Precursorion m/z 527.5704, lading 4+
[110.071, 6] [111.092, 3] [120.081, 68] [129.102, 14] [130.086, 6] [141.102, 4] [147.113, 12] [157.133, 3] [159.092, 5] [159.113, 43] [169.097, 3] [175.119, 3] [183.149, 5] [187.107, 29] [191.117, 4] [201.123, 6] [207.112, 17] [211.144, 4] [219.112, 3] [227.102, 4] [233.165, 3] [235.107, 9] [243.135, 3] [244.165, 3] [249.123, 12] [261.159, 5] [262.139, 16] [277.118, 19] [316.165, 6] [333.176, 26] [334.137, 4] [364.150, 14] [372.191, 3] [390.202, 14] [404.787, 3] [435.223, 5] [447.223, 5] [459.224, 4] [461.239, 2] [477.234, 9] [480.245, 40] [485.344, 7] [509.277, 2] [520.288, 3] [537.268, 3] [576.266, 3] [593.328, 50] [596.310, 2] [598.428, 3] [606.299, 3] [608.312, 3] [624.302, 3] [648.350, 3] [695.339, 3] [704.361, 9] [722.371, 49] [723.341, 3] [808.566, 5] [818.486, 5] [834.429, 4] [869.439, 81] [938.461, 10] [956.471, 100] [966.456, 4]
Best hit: LANGLHLVPSPEAPILPLKK [90%]
Modified residues: none
Precursor mass error: -1.9 ppm
Matched intensity: 8%
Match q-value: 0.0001
From protein: SAM and SH3 domain-containing protein 1 (Sash1, P59808)
Neutral mass: 2106.252 Da
Residues the ladder does not order: L1-V8, P9-A13, P14-I15, P17-K19
Fragment annotation:
- y1-H2O, 129.102
- y1, 147.113
- y4, 485.344
- H immonium, 110.071
- y1-NH3, 130.086
- y7, 808.566
- b8, 818.486
- y5, 598.428
- a2, 157.133
- y7²⁺, 404.787
Further peaks fit a co-eluting peptide: VSFELFADK [z=2] - b2 187.107, y2 262.139, y3 333.176, y4 480.245, y5 593.328, y6 722.371, y7 869.439, y8 956.471

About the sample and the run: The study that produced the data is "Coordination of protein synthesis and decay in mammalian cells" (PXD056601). In terms of species, the sample is from Mus musculus. Protease used: trypsin. Acquisition: HCD on Orbitrap Exploris 480.